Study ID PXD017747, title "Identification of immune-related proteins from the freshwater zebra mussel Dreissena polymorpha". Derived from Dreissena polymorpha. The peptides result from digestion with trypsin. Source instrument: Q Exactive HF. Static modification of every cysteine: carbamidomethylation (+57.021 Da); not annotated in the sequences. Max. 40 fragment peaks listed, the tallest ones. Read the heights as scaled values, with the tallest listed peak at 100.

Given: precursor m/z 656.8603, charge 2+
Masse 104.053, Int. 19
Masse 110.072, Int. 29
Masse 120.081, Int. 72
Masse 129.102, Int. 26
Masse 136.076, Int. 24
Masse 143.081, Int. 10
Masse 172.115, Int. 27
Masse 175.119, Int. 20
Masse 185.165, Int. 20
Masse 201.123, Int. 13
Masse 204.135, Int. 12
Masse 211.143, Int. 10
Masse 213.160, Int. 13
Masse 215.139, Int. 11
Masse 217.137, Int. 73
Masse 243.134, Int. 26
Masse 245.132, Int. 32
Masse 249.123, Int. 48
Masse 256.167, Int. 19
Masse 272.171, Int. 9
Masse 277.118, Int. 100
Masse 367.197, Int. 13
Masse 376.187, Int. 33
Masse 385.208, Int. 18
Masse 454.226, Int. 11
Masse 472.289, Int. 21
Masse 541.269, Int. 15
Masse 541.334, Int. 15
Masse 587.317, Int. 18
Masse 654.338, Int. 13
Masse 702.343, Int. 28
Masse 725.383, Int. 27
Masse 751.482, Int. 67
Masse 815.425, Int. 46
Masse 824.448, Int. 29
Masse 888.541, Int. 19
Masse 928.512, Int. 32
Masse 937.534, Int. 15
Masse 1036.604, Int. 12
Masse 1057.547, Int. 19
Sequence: AALEIIDDLSPR
Conf.: very strong
Modifications: none | Matched intensity: 24% | Bonds covered: 9 of 11 | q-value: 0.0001 | Taxon: Dreissena polymorpha | Measured neutral mass: 1311.706 Da | Stretches of unproven order: L9-S10
Fragment ions: b2 143.081, y1 175.119, b3 256.167, y2 272.171, b4-H2O 367.197, b4 385.208, y4 472.289, y5 587.317, y6 702.343, y7 815.425, y8 928.512, y9 1057.547